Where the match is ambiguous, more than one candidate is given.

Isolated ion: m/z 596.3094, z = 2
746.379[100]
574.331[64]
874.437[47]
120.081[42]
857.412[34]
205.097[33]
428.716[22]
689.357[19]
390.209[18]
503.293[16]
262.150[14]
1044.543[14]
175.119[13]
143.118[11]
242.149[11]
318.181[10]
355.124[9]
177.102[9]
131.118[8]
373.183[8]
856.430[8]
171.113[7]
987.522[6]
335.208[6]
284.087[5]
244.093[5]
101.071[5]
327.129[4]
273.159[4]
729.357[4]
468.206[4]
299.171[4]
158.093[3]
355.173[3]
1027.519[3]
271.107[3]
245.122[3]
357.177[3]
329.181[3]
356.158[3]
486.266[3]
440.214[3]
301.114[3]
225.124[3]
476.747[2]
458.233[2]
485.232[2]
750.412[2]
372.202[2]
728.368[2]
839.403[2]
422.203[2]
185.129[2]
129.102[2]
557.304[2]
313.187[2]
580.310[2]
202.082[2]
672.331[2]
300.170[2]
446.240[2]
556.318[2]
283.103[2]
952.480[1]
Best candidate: FGLQGDALQSR (confidence 99%)
Calculated mass: 1190.6044 Da
Neutral mass: 1190.604 Da
Residues the ladder does not order: none
Ions assigned: y1 at 175.119; y2 at 262.150; y3 at 390.209; y4 at 503.293; y5 at 574.331; y6 at 689.357; y7 at 746.379; y8 at 874.437; y9 at 987.522; y10 at 1044.543; b2 at 205.097; b3 at 318.181; b4 at 446.240; y1-NH3 at 158.093; y2-NH3 at 245.122; y3-H2O at 372.202; y3-NH3 at 373.183; y4-NH3 at 486.266; y5-H2O at 556.318; y5-NH3 at 557.304; y6-NH3 at 672.331; y7-H2O at 728.368; y7-NH3 at 729.357; y8-H2O at 856.430; y8-NH3 at 857.412; y8-H2O++ at 428.716; y10-NH3 at 1027.519; b3-H2O at 300.170; a2 at 177.102; internal-GL-CO at 143.118; internal-GL at 171.113; internal-AL at 185.129; internal-LQ at 242.149; internal-GDA at 244.093; internal-GLQ at 299.171; internal-QGD at 301.114; internal-ALQ at 313.187; internal-LQS at 329.181; internal-GDAL at 357.177; immonium Q at 101.071; immonium F at 120.081

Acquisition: Frag. method: HCD. The sample consists of synthetic peptides.